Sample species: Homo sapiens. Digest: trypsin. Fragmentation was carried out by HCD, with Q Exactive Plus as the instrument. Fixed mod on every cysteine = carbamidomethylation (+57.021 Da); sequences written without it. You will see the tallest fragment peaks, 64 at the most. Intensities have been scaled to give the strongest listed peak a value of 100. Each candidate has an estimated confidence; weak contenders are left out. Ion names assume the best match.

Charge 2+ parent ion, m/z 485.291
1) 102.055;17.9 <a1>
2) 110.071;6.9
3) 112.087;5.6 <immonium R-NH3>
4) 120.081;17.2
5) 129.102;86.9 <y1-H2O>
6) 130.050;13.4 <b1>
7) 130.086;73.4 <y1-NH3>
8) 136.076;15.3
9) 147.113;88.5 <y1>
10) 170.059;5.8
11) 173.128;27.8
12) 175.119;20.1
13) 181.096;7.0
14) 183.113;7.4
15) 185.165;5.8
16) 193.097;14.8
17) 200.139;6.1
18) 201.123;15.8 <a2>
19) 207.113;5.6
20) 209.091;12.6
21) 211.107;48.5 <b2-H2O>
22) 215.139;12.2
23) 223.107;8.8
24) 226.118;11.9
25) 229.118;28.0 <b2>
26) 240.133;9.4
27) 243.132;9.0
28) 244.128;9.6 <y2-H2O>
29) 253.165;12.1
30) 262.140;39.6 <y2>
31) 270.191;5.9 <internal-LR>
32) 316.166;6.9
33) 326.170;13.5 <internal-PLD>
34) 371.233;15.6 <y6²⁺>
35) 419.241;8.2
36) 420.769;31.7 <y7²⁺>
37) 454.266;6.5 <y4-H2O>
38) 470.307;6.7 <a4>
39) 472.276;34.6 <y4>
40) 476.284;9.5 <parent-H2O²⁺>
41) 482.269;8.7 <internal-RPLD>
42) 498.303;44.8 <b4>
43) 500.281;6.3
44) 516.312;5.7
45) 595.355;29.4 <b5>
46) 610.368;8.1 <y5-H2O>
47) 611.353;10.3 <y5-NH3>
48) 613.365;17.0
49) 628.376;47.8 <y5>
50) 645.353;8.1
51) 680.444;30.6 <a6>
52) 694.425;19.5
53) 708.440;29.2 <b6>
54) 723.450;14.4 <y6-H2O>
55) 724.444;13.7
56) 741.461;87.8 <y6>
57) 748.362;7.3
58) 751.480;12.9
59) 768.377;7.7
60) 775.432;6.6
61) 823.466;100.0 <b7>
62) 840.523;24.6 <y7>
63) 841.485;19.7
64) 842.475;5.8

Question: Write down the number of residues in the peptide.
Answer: It has 8 residues.

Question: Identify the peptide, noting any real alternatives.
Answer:
* [+42.0106]-SVLRPLDK (confidence 99%)